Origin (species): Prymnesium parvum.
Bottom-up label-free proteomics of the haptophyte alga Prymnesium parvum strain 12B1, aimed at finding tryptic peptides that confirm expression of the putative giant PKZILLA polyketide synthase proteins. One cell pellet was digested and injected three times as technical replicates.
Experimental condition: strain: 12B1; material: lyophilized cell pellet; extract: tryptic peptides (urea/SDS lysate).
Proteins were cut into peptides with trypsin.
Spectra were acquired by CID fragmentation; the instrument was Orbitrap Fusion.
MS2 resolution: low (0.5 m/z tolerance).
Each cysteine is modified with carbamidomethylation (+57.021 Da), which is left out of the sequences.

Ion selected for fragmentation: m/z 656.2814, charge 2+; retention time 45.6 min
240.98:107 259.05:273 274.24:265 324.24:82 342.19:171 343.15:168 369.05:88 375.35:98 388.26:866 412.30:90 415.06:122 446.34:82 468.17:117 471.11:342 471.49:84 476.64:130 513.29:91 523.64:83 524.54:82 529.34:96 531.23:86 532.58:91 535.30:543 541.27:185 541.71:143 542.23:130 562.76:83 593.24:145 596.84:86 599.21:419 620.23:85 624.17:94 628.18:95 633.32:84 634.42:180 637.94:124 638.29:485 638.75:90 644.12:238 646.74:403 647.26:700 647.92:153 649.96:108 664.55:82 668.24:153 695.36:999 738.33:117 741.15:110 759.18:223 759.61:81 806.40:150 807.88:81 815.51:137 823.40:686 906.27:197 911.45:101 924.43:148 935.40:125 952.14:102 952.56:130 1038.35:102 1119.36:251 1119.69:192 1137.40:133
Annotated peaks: 274.24 y(2); 388.26 y(3); 535.30 y(4); 695.36 y(5); 823.40 y(6); 412.30 y(6)²⁺; 952.56 y(7); 541.27 y(8)²⁺; 924.43 b(7); 1038.35 b(8); 1137.40 b(9); 806.40 y(6)-NH3; 935.40 y(7)-NH3; 342.19 b(3)-H2O; 471.11 b(4)-H2O; 599.21 b(5)-H2O; 906.27 b(7)-H2O; 647.26 prec-H2O²⁺
Likeliest peptide: ETEEQCFNVR
Match confidence: 99%
PTMs: only the fixed ones
Calculated mass: 1310.5561 Da
Precursor error: -6.0 ppm
Bonds covered: 8 of 9
Species: Prymnesium parvum
Neutral mass: 1310.548 Da